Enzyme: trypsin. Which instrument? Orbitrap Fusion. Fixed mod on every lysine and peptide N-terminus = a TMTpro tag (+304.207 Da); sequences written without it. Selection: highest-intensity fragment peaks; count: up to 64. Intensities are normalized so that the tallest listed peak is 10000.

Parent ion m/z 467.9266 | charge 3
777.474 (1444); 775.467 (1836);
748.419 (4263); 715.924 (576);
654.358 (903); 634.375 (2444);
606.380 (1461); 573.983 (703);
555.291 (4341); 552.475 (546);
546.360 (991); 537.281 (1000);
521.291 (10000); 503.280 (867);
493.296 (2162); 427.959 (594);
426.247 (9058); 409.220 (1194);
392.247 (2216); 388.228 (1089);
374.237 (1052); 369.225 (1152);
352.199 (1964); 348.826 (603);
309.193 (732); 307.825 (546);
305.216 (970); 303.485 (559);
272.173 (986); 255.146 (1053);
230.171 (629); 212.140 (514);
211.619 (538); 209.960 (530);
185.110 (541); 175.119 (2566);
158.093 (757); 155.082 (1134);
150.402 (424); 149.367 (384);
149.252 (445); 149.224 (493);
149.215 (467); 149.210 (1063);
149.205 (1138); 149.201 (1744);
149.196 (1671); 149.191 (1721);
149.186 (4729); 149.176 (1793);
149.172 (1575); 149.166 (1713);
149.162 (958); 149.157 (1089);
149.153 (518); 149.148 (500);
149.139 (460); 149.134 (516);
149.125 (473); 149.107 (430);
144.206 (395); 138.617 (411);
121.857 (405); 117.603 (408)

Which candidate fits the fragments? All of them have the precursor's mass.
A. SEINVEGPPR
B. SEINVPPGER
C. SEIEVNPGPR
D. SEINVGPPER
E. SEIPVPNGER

Best fit: A

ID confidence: 0.99
Peak annotations: internal GP (155.082) | y1-NH3 (158.093) | y1 (175.119) | y2-NH3 (255.146) | y2 (272.173) | intact tag (305.216) | y3-NH3 (352.199) | y3 (369.225) | b1 (392.247) | y4-NH3 (409.220) | y4 (426.247) | a2 (493.296) | b2-H2O (503.280) | b2 (521.291) | y5-H2O (537.281) | y5 (555.291) | a3 (606.380) | b3 (634.375) | y6 (654.358) | b4 (748.419)